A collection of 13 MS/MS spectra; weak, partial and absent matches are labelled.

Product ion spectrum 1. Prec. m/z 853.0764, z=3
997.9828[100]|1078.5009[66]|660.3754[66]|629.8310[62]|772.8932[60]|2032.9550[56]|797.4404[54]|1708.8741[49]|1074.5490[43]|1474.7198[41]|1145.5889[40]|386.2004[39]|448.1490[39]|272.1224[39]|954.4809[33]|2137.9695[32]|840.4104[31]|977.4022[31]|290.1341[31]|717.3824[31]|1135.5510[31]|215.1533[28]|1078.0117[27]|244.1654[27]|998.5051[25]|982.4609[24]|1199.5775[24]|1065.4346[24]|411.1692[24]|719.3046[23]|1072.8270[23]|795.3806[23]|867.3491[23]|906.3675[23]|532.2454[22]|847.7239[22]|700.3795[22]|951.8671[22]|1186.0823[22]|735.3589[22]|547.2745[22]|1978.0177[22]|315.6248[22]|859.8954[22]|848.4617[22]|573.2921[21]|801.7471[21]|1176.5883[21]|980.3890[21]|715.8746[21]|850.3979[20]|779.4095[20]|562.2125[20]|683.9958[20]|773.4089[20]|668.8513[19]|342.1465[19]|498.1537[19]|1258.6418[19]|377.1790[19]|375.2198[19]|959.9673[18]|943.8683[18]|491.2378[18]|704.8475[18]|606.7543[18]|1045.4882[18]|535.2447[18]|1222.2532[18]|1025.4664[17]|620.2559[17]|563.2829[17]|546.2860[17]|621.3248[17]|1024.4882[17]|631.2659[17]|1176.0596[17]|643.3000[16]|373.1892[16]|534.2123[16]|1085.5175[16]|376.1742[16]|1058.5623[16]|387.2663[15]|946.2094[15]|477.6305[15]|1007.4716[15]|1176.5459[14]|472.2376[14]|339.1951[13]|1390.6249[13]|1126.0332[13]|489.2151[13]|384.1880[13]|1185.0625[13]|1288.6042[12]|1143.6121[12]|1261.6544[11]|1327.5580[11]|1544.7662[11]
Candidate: TSTLC[+57.0215]SEAYNATLANYHSWIVR (0.99)
Calculated monoisotopic mass: 2556.2067 Da | Precursor mass error: +0.3 ppm | Precursor neutral mass: 2556.207 Da
Peak assignments: y3 at 387.2663, y5 at 660.3754, y6 at 797.4404, y8 at 1074.5490, y9 at 1145.5889, y9²⁺ at 573.2921, y10 at 1258.6418, y10²⁺ at 629.8310, y12²⁺ at 715.8746, y13 at 1544.7662, y13²⁺ at 772.8932, y16²⁺ at 954.4809, y17²⁺ at 997.9828, y18²⁺ at 1078.0117, y20²⁺ at 1185.0625, b3 at 290.1341, y7-NH3²⁺ at 472.2376, y10-NH3²⁺ at 621.3248, y18-NH3 at 2137.9695, y19-NH3²⁺ at 1126.0332, y20-H2O²⁺ at 1176.0596, y20-NH3²⁺ at 1176.5459, b3-H2O at 272.1224, int(C[+57.0215]SEA) at 448.1490

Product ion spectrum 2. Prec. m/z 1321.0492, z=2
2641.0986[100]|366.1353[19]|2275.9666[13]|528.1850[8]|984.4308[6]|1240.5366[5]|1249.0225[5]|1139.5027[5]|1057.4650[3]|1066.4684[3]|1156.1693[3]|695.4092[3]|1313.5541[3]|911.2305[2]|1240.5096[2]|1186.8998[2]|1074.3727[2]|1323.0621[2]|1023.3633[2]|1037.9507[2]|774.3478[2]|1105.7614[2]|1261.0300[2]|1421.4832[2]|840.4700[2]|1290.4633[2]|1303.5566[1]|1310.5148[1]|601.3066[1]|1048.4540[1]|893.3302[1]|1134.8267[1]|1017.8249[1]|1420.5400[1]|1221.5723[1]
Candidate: YSDGWC[+57.0215]EGVSSEGTGFFPGNYVEP (0.60); or none of these (0.40)
Precursor neutral mass: 2640.084 Da
Peak assignments: y21 at 2275.9666, b3 at 366.1353, parent at 2641.0986

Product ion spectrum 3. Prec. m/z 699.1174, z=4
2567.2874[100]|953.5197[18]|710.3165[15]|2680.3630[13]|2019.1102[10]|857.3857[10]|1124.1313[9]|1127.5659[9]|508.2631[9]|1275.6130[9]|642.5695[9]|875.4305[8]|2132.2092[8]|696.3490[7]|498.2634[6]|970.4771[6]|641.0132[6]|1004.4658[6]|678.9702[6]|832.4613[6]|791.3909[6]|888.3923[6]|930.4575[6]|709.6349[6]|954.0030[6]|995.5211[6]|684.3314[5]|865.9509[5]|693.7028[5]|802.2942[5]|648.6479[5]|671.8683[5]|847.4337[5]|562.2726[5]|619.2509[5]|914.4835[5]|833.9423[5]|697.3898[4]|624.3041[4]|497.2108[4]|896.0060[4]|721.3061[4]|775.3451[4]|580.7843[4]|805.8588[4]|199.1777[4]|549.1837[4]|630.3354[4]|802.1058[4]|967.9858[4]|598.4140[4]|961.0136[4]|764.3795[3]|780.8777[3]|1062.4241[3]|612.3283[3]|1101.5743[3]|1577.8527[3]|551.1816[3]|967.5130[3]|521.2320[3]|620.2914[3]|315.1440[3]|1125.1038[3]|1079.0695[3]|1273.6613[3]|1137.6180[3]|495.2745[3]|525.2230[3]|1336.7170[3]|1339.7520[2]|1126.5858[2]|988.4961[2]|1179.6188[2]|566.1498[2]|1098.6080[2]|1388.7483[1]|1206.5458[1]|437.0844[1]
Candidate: LIC[+57.0215]C[+57.0215]DILDVLDKHLIPAANTGWQK (0.90)
Calculated monoisotopic mass: 2792.4353 Da | Precursor mass error: +1.8 ppm | Precursor neutral mass: 2792.440 Da
Peak assignments: y8 at 875.4305, y16²⁺ at 896.0060, y17²⁺ at 953.5197, y18 at 2019.1102, y19 at 2132.2092, y20²⁺ at 1124.1313, y22 at 2567.2874, y23 at 2680.3630, b6 at 775.3451, b17²⁺ at 995.5211, y22-NH3²⁺ at 1275.6130, b19-H2O²⁺ at 1079.0695, a2 at 199.1777, int(WQ) at 315.1440, int(IC[+57.0215]C[+57.0215]D) at 549.1837

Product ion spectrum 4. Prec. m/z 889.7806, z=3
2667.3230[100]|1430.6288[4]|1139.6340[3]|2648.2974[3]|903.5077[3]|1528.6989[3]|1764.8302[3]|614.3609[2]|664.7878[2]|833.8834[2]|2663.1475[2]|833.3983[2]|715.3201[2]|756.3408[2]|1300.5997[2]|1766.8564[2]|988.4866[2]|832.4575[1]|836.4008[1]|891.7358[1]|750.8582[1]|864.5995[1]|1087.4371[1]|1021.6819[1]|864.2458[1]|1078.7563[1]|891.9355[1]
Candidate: C[+57.0215]TYRPVMEGPHTVHVAFAGAPITR (0.90)
Calculated monoisotopic mass: 2666.3210 Da | Precursor mass error: -0.4 ppm | Precursor neutral mass: 2666.320 Da
Peak assignments: y6 at 614.3609, y8 at 832.4575, y9 at 903.5077, y11 at 1139.6340, b11²⁺ at 664.7878, b12²⁺ at 715.3201, b13 at 1528.6989, b14²⁺ at 833.3983, b15 at 1764.8302, b13-NH3²⁺ at 756.3408, parent at 2667.3230

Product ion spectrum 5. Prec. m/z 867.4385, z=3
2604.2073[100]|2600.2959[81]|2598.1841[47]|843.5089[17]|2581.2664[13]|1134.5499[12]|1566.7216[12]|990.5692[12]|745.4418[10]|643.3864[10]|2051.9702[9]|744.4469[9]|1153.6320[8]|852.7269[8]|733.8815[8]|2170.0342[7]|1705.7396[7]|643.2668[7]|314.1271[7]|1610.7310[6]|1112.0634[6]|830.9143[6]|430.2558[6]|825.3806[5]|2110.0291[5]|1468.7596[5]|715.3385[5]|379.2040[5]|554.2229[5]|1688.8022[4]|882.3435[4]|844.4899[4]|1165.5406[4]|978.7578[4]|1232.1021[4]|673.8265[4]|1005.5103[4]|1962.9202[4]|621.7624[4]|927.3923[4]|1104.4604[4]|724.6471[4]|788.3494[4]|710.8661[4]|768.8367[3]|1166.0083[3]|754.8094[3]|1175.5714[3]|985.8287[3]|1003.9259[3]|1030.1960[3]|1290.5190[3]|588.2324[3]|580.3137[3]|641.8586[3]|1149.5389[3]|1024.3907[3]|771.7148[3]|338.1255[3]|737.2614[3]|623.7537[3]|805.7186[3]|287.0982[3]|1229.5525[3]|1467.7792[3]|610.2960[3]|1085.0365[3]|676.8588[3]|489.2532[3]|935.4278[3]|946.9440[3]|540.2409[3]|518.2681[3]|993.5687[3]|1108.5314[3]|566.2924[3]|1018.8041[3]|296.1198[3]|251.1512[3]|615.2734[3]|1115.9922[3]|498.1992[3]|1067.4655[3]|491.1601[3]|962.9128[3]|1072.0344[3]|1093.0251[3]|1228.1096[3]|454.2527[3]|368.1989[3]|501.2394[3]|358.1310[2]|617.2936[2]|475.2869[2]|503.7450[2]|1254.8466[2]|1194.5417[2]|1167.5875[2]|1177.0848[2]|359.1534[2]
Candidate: HIQIGPTEEEPSEYFVTGRPVSK (0.99)
Calculated monoisotopic mass: 2599.2918 Da | Precursor mass error: +0.7 ppm | Precursor neutral mass: 2599.294 Da
Peak assignments: y6 at 643.3864, y7 at 744.4469, y8 at 843.5089, y9 at 990.5692, y10 at 1153.6320, y13²⁺ at 733.8815, y18 at 2051.9702, y21²⁺ at 1175.5714, y22²⁺ at 1232.1021, b2 at 251.1512, b3 at 379.2040, b9 at 1005.5103, b10 at 1134.5499, b14 at 1610.7310, y12-NH3²⁺ at 676.8588, b13-H2O²⁺ at 715.3385, parent at 2600.2959

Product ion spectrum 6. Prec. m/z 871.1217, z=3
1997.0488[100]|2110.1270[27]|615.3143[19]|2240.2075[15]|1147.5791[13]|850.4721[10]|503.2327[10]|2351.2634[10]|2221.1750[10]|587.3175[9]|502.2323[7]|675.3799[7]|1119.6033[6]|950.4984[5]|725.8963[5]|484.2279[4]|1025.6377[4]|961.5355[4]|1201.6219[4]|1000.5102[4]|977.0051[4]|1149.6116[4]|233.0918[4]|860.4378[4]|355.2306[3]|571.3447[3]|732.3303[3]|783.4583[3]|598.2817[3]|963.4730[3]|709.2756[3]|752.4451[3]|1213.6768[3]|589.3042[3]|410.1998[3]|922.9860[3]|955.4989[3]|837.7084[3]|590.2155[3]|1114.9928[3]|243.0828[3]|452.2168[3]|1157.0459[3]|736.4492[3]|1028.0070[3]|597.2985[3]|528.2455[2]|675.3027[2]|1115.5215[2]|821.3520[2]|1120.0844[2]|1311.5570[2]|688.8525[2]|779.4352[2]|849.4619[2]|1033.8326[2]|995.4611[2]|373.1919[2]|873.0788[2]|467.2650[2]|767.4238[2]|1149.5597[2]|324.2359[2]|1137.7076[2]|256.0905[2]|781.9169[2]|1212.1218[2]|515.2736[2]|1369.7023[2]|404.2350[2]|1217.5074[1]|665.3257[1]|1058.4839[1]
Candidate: EMIQLPGTRPILDPSDFLGLQDR (0.90)
Calculated monoisotopic mass: 2610.3476 Da | Precursor mass error: -1.6 ppm | Precursor neutral mass: 2610.343 Da
Peak assignments: y8 at 963.4730, y10 at 1147.5791, y17²⁺ at 950.4984, y18 at 1997.0488, y19 at 2110.1270, y20²⁺ at 1119.6033, y21 at 2351.2634, b4 at 502.2323, b5 at 615.3143, b12²⁺ at 675.3799, y20-NH3 at 2221.1750, b2-H2O at 243.0828, b4-H2O at 484.2279, b5-H2O at 597.2985, b5-NH3 at 598.2817, a2 at 233.0918, a5 at 587.3175, int(IQL) at 355.2306, int(MIQ) at 373.1919

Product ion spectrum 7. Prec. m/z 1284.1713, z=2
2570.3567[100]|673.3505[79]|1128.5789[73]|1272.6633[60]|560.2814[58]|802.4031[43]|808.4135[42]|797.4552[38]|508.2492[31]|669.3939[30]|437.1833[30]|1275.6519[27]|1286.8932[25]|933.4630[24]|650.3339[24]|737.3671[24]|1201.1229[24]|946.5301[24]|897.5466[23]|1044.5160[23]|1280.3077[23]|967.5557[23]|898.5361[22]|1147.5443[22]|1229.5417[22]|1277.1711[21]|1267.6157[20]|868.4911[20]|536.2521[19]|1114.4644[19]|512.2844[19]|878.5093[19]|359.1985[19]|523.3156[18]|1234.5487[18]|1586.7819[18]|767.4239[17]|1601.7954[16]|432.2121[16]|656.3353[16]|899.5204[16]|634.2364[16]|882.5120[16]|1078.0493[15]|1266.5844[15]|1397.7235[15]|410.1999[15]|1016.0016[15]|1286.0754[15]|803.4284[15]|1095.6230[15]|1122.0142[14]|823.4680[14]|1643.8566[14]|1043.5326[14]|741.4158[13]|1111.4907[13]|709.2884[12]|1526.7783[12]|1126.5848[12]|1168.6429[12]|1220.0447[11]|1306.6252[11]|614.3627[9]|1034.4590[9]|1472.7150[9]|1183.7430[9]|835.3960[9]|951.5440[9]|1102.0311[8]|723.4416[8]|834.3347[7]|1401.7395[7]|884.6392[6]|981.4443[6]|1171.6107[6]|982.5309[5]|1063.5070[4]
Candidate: VLVTQQQVAQAETQLQELQEQR (0.99)
Calculated monoisotopic mass: 2566.3351 Da | Precursor mass error: -2.7 ppm | Precursor neutral mass: 2566.328 Da
Peak assignments: y3 at 432.2121, y4 at 560.2814, y5 at 673.3505, y6 at 802.4031, y8 at 1043.5326, y9 at 1171.6107, y10 at 1272.6633, y12 at 1472.7150, y18²⁺ at 1078.0493, y19²⁺ at 1128.5789, b6 at 669.3939, b7 at 797.4552, b9 at 967.5557, b10 at 1095.6230, y5-NH3 at 656.3353, b5-H2O at 523.3156, b8-H2O at 878.5093, parent-NH3²⁺ at 1275.6519

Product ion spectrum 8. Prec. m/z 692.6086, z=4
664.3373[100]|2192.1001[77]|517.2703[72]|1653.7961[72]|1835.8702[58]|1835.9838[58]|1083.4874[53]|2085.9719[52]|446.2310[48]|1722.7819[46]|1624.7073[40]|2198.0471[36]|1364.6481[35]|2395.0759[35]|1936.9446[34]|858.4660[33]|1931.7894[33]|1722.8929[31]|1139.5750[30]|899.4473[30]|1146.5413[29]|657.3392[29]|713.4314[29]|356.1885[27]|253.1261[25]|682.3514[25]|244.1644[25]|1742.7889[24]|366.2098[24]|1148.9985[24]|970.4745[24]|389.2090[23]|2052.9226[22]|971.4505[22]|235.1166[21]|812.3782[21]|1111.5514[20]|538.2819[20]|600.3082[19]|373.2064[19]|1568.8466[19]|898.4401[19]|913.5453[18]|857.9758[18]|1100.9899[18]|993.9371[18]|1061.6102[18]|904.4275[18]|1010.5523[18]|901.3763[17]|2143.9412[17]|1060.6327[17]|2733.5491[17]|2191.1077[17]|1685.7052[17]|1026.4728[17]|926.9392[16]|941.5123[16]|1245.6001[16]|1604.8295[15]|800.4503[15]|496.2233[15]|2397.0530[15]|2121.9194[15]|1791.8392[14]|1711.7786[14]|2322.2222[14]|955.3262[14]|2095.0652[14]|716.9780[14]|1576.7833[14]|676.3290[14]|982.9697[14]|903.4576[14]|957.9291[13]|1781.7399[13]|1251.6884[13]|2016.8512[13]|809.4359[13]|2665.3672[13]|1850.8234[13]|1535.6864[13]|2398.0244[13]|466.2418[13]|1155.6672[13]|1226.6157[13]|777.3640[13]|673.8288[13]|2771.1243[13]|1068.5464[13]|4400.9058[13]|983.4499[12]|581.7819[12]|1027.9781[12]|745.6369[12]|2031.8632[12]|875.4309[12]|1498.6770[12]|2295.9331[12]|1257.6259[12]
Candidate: NVFSKPGYC[+57.0215]PEYRVPC[+57.0215]PFVLIPK (0.90)
Calculated monoisotopic mass: 2766.4026 Da | Precursor mass error: +1.0 ppm | Precursor neutral mass: 2766.405 Da
Peak assignments: y2 at 244.1644, y13²⁺ at 809.4359, y14²⁺ at 857.9758, y17 at 2095.0652, y18 at 2192.1001, b17²⁺ at 1026.4728, y13-H2O²⁺ at 800.4503, b8-H2O at 875.4309

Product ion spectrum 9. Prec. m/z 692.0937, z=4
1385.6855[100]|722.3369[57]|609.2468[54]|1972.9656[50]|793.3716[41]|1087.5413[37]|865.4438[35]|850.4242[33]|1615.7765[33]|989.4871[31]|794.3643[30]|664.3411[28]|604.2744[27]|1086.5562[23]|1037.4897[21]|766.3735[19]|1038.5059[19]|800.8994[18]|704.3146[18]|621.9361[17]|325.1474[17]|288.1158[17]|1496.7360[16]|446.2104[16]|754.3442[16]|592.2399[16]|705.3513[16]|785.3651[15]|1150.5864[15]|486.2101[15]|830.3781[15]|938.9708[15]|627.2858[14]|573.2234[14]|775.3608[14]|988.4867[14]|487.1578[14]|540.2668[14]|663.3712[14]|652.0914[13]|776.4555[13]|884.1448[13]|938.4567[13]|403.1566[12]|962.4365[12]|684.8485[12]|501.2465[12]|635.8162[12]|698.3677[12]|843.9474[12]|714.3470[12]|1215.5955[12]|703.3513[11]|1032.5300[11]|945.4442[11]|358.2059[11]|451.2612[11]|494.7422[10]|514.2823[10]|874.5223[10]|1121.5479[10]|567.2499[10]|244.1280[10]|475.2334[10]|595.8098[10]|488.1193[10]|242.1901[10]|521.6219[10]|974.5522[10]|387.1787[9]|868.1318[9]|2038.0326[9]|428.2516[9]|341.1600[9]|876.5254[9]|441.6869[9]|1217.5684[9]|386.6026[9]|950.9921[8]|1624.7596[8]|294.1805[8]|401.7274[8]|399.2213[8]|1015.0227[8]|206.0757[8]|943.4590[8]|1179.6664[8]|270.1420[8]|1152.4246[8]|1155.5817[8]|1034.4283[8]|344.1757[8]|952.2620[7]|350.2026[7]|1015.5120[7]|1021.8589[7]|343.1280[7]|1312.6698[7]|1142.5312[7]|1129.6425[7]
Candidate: KDYSDLAPFITEGLEVHFVEHYR (0.99)
Calculated monoisotopic mass: 2764.3497 Da | Precursor mass error: -1.4 ppm | Precursor neutral mass: 2764.346 Da
Peak assignments: y3 at 475.2334, y4 at 604.2744, y5 at 703.3513, y6 at 850.4242, y8 at 1086.5562, y9 at 1215.5955, y11 at 1385.6855, y13 at 1615.7765, y15²⁺ at 938.4567, y16 at 1972.9656, b2 at 244.1280, b5 at 609.2468, b6 at 722.3369, b7 at 793.3716, b9 at 1037.4897, b10 at 1150.5864, y11-NH3²⁺ at 684.8485, y12-H2O at 1496.7360, b6-H2O at 704.3146, b7-H2O at 775.3608, int(TEG) at 288.1158, int(GLEV) at 399.2213

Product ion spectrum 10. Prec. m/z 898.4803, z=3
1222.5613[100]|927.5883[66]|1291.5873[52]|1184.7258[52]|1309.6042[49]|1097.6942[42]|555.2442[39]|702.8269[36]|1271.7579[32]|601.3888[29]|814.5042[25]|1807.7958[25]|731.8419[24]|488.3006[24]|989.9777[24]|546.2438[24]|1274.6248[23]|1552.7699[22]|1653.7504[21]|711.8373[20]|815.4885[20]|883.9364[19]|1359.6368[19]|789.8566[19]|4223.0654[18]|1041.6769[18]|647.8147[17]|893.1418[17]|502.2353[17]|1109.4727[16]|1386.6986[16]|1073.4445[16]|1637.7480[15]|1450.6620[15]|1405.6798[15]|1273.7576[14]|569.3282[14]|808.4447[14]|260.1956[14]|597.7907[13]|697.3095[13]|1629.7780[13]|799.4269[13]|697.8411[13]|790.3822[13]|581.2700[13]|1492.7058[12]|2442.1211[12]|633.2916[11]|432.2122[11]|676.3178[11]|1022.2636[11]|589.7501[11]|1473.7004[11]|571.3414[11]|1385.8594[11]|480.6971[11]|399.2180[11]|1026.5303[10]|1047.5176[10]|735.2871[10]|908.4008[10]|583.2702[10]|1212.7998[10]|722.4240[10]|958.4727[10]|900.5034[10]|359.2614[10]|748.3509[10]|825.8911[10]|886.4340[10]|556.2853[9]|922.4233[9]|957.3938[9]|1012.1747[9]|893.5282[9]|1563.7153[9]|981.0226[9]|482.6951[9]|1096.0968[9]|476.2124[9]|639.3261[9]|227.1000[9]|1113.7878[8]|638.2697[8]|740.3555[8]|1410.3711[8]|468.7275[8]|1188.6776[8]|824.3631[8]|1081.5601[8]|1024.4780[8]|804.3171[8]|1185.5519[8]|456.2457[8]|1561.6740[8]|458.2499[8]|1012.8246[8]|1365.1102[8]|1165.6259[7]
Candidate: GASIAHC[+57.0215]PNSNLSLSSGLLNVLEVLK (0.99)
Calculated monoisotopic mass: 2692.4218 Da | Precursor mass error: -1.0 ppm | Precursor neutral mass: 2692.419 Da
Peak assignments: y2 at 260.1956, y3 at 359.2614, y4 at 488.3006, y5 at 601.3888, y7 at 814.5042, y8 at 927.5883, y10 at 1097.6942, y11 at 1184.7258, y12 at 1271.7579, y17²⁺ at 893.5282, b7 at 697.3095, b9 at 908.4008, b11 at 1109.4727, b11²⁺ at 555.2442, b12 at 1222.5613, b13 at 1309.6042, b14²⁺ at 711.8373, b17 at 1653.7504, b18²⁺ at 883.9364, b11-H2O²⁺ at 546.2438, b13-H2O at 1291.5873, b14-NH3 at 1405.6798, b14-H2O²⁺ at 702.8269, b15-NH3 at 1492.7058, b16-H2O²⁺ at 789.8566, int(NVLE) at 456.2457

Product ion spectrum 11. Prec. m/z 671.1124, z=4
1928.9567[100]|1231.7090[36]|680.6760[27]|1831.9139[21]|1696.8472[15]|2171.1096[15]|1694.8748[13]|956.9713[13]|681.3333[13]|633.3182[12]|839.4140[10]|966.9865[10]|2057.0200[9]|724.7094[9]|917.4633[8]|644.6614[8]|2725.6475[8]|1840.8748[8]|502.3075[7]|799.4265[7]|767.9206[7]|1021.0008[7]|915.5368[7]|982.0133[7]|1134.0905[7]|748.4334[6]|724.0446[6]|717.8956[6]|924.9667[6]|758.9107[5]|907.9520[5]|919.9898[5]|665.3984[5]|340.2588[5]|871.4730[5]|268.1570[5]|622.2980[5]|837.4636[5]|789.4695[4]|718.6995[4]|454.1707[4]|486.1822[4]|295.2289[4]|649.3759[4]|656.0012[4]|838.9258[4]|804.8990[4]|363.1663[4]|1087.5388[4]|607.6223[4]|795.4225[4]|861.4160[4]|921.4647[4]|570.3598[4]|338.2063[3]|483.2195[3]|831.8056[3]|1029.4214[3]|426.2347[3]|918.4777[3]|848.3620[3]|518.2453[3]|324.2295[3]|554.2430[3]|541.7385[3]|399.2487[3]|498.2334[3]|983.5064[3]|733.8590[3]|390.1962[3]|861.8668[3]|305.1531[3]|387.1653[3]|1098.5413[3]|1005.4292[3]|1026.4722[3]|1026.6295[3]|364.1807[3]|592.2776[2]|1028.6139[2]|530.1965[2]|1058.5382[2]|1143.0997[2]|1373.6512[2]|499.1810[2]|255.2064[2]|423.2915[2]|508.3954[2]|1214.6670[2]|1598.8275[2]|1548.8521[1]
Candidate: ATLLLIQPHC[+57.0215]TSDLDRVEALIFR (0.90)
Calculated monoisotopic mass: 2680.4371 Da | Precursor mass error: -6.2 ppm | Precursor neutral mass: 2680.420 Da
Peak assignments: y6 at 748.4334, y8²⁺ at 502.3075, y10 at 1231.7090, y13²⁺ at 767.9206, y14 at 1694.8748, y15 at 1831.9139, y16 at 1928.9567, y17 at 2057.0200, y18³⁺ at 724.0446, y20³⁺ at 799.4265, y10-NH3 at 1214.6670, y13-H2O²⁺ at 758.9107, y14-H2O²⁺ at 838.9258, y14-NH3²⁺ at 839.4140, y15-NH3²⁺ at 907.9520, b19-H2O²⁺ at 1058.5382, int(LLL) at 340.2588

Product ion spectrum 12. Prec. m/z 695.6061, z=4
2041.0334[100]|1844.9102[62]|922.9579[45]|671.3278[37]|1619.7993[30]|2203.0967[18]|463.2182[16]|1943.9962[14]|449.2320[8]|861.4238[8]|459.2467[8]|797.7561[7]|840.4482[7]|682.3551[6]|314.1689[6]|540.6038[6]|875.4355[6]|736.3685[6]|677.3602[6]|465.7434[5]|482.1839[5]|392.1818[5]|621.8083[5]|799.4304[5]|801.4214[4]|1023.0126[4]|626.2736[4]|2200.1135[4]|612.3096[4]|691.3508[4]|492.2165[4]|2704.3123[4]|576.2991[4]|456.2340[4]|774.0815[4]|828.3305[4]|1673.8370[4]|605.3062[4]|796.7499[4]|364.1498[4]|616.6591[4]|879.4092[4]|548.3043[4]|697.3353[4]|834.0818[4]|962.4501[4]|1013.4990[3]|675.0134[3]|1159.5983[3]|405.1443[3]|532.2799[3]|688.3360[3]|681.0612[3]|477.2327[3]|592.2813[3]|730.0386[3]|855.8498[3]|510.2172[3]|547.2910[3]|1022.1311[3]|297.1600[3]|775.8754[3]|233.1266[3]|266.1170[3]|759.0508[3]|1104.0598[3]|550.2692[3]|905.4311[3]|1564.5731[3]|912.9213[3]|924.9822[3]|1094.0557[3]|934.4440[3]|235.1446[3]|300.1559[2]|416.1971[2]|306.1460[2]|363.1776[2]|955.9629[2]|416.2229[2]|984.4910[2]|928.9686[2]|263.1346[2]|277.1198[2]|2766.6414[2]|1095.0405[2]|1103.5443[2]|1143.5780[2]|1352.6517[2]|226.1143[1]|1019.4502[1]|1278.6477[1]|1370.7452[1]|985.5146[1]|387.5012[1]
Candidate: VYEALYPVPQHELQQGQKPDFHR (0.99)
Calculated monoisotopic mass: 2778.3878 Da | Precursor mass error: +2.7 ppm | Precursor neutral mass: 2778.395 Da
Peak assignments: y3 at 459.2467, y5 at 671.3278, y6 at 799.4304, y8 at 984.4910, y11²⁺ at 677.3602, y13 at 1619.7993, y13³⁺ at 540.6038, y15 at 1844.9102, y15²⁺ at 922.9579, y16 at 1943.9962, y17 at 2041.0334, y20³⁺ at 796.7499, b2 at 263.1346, b3 at 392.1818, b4 at 463.2182, b5 at 576.2991, y10-NH3²⁺ at 612.3096, y18-NH3²⁺ at 1094.0557, b10-NH3 at 1143.5780, b19-NH3²⁺ at 1095.0405, a2 at 235.1446, a5 at 548.3043, parent-NH3⁴⁺ at 691.3508, int(EAL) at 314.1689, int(PQH) at 363.1776, int(YEA) at 364.1498, int(YEAL) at 477.2327, int(PQHE) at 492.2165, int(PQHEL) at 605.3062, int(PVPQHE) at 688.3360

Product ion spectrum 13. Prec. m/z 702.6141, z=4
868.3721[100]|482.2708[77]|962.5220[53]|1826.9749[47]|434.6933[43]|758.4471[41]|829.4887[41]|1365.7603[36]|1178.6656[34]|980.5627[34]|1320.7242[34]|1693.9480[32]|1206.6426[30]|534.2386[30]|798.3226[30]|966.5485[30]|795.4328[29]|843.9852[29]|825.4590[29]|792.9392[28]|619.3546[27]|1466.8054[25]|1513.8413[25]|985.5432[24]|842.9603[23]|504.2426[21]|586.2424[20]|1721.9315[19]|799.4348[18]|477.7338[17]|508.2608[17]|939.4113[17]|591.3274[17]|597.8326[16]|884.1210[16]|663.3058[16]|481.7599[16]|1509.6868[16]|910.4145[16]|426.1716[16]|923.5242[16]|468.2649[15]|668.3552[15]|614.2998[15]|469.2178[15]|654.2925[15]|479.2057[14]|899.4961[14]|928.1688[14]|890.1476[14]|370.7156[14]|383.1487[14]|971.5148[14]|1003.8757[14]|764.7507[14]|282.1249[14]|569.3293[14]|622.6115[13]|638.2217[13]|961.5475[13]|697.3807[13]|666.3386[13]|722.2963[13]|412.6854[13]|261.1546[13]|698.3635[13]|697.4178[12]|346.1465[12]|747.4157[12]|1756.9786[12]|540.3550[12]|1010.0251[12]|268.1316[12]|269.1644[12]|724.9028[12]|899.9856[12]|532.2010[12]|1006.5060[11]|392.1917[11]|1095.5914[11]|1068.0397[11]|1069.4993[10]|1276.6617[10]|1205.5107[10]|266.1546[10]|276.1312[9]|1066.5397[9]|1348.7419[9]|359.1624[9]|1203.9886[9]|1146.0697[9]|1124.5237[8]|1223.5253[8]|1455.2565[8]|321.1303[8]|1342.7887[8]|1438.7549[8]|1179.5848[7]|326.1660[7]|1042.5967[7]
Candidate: FDHWPNALAATAFQTGLHAWIVNVK (0.90)
Calculated monoisotopic mass: 2806.4344 Da | Precursor mass error: -2.5 ppm | Precursor neutral mass: 2806.427 Da
Peak assignments: y6 at 758.4471, y7 at 829.4887, y8 at 966.5485, y11²⁺ at 619.3546, y12 at 1365.7603, y15²⁺ at 842.9603, y17 at 1826.9749, b4 at 586.2424, b7 at 868.3721, b7²⁺ at 434.6933, y12-NH3 at 1348.7419, b7-NH3²⁺ at 426.1716, parent-NH3⁴⁺ at 698.3635, int(WPNA) at 469.2178

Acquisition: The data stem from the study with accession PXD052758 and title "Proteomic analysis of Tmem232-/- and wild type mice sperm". Species sampled: Mus musculus. Digested with trypsin. What were the spectra measured on? timsTOF Pro. Fragment m/z values are singly charged equivalents where a charge could be assigned, and as recorded otherwise.